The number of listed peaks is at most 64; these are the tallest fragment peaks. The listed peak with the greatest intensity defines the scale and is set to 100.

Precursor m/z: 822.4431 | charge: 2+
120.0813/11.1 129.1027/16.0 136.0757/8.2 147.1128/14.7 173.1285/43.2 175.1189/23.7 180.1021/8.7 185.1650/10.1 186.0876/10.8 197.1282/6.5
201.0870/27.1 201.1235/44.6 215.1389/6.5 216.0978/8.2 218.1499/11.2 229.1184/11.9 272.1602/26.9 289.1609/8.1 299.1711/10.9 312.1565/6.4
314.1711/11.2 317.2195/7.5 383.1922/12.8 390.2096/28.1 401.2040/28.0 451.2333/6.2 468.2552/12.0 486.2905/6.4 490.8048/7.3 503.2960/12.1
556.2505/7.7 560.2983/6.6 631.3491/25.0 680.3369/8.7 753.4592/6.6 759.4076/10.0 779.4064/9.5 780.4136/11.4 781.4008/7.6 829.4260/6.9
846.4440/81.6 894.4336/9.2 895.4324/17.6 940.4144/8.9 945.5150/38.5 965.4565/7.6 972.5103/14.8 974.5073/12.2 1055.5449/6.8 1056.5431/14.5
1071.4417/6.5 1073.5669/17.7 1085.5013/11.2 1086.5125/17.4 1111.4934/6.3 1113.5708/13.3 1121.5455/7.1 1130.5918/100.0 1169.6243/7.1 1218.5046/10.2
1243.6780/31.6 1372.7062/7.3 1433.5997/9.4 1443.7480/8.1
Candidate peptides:
1. SIAELGQVSQQITNR | 99%
Modifications: none
Chemical formula: C68H118N22O25
Calculated mass: 1642.8638 Da
Mass error: +4.7 ppm
Cleavages seen: 13 of 14
Order taken from the database: S1-I2
Peak assignments: 173.1285 = a2, 175.1189 = y1, 186.0876 = internal GQ, 197.1282 = internal IT-H2O, 201.0870 = internal AE, 201.1235 = b2, 215.1389 = internal IT, 216.0978 = internal SQ, 272.1602 = b3, 289.1609 = y2, 299.1711 = internal LGQ, 314.1711 = internal IAE, 383.1922 = b4-H2O, 390.2096 = y3, 401.2040 = b4, 503.2960 = y4, 631.3491 = y5, 759.4076 = y6, 780.4136 = b8-H2O, 781.4008 = b8-NH3, 829.4260 = y7-NH3, 846.4440 = y7, 945.5150 = y8, 1055.5449 = y9-H2O, 1056.5431 = y9-NH3, 1073.5669 = y9, 1113.5708 = y10-NH3, 1130.5918 = y10, 1243.6780 = y11, 1372.7062 = y12, 1443.7480 = y13

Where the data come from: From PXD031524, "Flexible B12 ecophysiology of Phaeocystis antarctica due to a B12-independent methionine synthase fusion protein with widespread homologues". Taxon: Phaeocystis antarctica. The study examines how the Antarctic haptophyte Phaeocystis antarctica responds to a matrix of iron and vitamin B12 conditions, testing whether it requires B12. Cultures were analysed by label-free shotgun proteomics with proteogenomics, which detected a B12-independent methionine synthase fusion protein (MetE-fusion). Tryptic digests of culture proteins; trap and C18 reverse-phase nano-LC (140 min gradient) on a Q Exactive Orbitrap, data-dependent top-10 MS2, label-free. Enzymatic digestion was performed using trypsin. The instrument was Q Exactive.